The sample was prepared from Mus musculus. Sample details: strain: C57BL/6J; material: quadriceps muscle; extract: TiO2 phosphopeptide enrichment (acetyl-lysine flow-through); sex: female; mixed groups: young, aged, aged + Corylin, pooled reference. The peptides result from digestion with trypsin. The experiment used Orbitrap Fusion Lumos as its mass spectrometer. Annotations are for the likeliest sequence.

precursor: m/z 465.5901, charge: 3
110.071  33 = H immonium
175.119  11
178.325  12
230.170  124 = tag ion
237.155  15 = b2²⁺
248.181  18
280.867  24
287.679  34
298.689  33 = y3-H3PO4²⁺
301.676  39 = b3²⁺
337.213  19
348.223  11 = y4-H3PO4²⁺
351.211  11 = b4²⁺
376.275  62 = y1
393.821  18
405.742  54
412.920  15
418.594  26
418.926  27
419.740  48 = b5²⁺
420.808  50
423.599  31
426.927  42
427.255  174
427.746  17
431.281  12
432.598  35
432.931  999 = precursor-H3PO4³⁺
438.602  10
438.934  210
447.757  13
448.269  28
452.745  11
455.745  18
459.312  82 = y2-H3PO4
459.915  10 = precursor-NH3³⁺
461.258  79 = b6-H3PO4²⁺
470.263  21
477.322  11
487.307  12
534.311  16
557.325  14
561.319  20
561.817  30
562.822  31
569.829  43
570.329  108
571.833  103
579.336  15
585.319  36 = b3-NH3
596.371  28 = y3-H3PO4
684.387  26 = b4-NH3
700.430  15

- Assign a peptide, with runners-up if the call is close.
  [TMT6plex]-SREVHT[Phospho]K[TMT6plex]
Posterior probability: 99%

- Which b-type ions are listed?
  b2, b3, b4 and b5.